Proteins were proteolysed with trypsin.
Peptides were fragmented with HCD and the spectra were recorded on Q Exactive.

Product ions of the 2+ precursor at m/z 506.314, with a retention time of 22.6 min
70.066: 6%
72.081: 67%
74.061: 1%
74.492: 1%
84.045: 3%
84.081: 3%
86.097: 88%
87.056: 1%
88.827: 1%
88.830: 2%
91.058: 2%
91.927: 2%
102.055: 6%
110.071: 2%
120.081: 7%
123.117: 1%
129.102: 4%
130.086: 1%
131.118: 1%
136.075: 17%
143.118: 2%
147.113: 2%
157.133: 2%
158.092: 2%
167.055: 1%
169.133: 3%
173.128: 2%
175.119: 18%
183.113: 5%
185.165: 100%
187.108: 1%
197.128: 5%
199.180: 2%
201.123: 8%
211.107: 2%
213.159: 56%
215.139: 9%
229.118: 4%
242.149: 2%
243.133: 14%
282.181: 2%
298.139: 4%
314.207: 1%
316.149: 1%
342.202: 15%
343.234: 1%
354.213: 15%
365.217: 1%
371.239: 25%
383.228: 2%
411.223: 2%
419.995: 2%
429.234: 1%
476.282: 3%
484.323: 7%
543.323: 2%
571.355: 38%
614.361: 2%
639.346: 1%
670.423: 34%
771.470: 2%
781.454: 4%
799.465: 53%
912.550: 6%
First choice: VLEVSIPVR
Estimated confidence: very high
Competing matches: -
Modifications: none
Molecular formula: C46H82N12O13
Intensity explained: 88%
Bonds covered: 7 of 8
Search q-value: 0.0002
Protein match: Glutamate dehydrogenase (COPRO5265_0158, B5Y6Y1)
Position in protein: 39-47
Precursor neutral mass: 1010.613 Da
Order not fixed by the main ion series: P7-V8
Marked peaks:
70.066: 6% imm(P)
72.081: 67% imm(V)
74.061: 1% unassigned
74.492: 1% unassigned
84.045: 3% imm(E-18)
84.081: 3% unassigned
86.097: 88% imm(L/I)
87.056: 1% unassigned
88.827: 1% unassigned
88.830: 2% unassigned
91.058: 2% unassigned
91.927: 2% unassigned
102.055: 6% imm(E)
110.071: 2% unassigned
120.081: 7% unassigned
123.117: 1% unassigned
129.102: 4% unassigned
130.086: 1% unassigned
131.118: 1% unassigned
136.075: 17% unassigned
143.118: 2% unassigned
147.113: 2% unassigned
157.133: 2% unassigned
158.092: 2% y1-17
167.055: 1% unassigned
169.133: 3% int PV-28
173.128: 2% int SI-28
175.119: 18% y1
183.113: 5% int SI-18
185.165: 100% a2
187.108: 1% int VS
197.128: 5% int PV
199.180: 2% unassigned
201.123: 8% int SI
211.107: 2% int EV-18
213.159: 56% b2
215.139: 9% int LE-28
229.118: 4% int EV
242.149: 2% unassigned
243.133: 14% int LE
282.181: 2% unassigned
298.139: 4% int EVS-18
314.207: 1% a3
316.149: 1% int EVS
342.202: 15% b3
343.234: 1% unassigned
354.213: 15% y3-17
365.217: 1% unassigned
371.239: 25% y3
383.228: 2% unassigned
411.223: 2% unassigned
419.995: 2% unassigned
429.234: 1% int LEVS
476.282: 3% unassigned
484.323: 7% y4
543.323: 2% unassigned
571.355: 38% y5
614.361: 2% unassigned
639.346: 1% unassigned
670.423: 34% y6
771.470: 2% unassigned
781.454: 4% y7-18
799.465: 53% y7
912.550: 6% y8